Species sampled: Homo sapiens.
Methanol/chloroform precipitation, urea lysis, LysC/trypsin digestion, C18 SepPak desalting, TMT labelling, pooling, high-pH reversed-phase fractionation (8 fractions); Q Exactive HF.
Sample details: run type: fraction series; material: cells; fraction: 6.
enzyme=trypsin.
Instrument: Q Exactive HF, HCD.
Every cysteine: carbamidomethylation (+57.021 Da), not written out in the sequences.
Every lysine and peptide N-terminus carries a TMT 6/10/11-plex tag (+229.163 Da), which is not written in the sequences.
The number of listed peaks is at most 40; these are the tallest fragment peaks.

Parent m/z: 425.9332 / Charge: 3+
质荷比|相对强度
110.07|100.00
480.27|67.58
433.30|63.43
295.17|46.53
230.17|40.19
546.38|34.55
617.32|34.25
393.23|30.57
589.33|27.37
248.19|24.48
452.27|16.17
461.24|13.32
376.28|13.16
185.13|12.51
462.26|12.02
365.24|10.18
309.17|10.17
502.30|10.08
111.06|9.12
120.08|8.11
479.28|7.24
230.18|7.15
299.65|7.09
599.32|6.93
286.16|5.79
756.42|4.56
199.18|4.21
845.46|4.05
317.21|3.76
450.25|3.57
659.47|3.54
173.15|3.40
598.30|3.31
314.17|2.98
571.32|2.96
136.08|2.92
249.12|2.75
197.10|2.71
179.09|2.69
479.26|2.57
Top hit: YSHLIGK (0.99)
PTMs: only the fixed ones
Calculated mass: 1274.7753 Da
Mass error: +2.0 ppm
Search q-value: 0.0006
From protein: Sperm-associated antigen 7 (SPAG7, O75391)
Location: 167-173
Measured neutral mass: 1274.778 Da
Residues the ladder does not order: none
Assigned peaks: Imm-H (110.07), Imm-Y (136.08), intact tag (230.17), b(3)(2+) (309.17), a(1) (365.24), y(1) (376.28), b(1) (393.23), y(2) (433.30), a(2) (452.27), b(2)-H2O (462.26), b(2) (480.27), y(3) (546.38), a(3) (589.33), b(3)-H2O (599.32), b(3) (617.32), y(4) (659.47)